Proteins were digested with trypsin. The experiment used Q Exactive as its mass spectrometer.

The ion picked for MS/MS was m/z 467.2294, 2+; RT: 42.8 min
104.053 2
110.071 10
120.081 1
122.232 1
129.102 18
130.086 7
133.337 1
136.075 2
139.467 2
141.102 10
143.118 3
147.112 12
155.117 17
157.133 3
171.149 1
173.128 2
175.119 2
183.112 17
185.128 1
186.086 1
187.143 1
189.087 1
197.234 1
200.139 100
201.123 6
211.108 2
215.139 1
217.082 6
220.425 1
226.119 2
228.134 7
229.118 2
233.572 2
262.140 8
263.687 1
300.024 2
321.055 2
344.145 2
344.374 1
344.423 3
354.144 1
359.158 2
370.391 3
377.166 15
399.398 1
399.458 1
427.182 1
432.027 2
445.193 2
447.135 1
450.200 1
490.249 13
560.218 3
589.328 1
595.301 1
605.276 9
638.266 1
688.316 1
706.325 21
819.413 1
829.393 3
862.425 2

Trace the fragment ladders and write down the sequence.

Converting the precursor at m/z 467.2294 (2+) to neutral mass gives 932.444 Da.

The y ions, taken from the C-terminus, build up from water plus a proton (19.018):
y1 147.112: +128.094 = K
y2 262.140: +115.028 = D
y3 377.166: +115.026 = D
y4 490.249: +113.083 = L/I
y5 605.276: +115.027 = D
y6 706.325: +101.049 = T
y7 819.413: +113.088 = L/I
Remainder from the last y ion to MH+: 114.04 = N

With a calculated mass of 932.445 Da, NITDIDDK is the matched peptide. Telling L from I takes more than these masses.

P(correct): 99%
Peaks accounted for:
* 129.10 = y1-18
* 130.09 = y1-17
* 147.11 = y1
* 187.14 = int IT-28
* 189.09 = int TD-28
* 200.14 = a2
* 201.12 = int DI-28
* 211.11 = b2-17
* 215.14 = int IT
* 217.08 = int TD
* 228.13 = b2
* 229.12 = int DI
* 262.14 = y2
* 344.15 = int DID
* 359.16 = y3-18
* 377.17 = y3
* 427.18 = b4-17
* 445.19 = int TDID
* 490.25 = y4
* 605.28 = y5
* 688.32 = y6-18
* 706.33 = y6
* 819.41 = y7